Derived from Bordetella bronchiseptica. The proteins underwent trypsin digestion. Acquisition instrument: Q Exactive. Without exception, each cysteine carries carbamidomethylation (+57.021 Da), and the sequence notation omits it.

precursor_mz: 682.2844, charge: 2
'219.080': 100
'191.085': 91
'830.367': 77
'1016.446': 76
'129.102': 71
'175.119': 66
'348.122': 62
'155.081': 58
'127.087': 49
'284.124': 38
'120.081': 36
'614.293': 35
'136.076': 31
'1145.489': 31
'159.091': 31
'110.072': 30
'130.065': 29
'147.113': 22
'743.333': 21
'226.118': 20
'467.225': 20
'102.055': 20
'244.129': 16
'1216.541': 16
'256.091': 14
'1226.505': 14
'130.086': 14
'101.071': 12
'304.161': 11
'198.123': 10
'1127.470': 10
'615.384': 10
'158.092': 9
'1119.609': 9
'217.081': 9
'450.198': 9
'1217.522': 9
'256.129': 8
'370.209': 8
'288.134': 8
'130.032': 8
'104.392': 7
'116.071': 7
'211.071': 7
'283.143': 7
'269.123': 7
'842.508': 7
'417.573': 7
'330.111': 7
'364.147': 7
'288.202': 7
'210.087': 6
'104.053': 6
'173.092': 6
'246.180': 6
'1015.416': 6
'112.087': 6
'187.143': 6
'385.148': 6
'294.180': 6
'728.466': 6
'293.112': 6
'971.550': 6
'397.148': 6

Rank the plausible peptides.
M[+15.9949]AEWSEFYER (confidence 99%)

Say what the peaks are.
imm E	102.055
imm M	104.053
imm R-NH3	112.087
imm F	120.081
imm Y	136.076
b2-CH4SO	155.081
y1-NH3	158.092
imm W	159.091
y1	175.119
a2	191.085
internal SE	217.081
b2	219.080
b3-CH4SO	284.124
internal YE	293.112
y2	304.161
b3-H2O	330.111
b3	348.122
internal SEF	364.147
y3-NH3	450.198
y3	467.225
y4	614.293
y5	743.333
y6	830.367
y7	1016.446
y8-H2O	1127.470
y8	1145.489

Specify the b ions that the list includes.
b2 and b3.

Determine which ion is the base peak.
m/z 219.080 is b2: the first 2 residues (MA), charge 1+.

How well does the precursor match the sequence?
The m/z calculates to 682.2848, so the error is -0.6 ppm.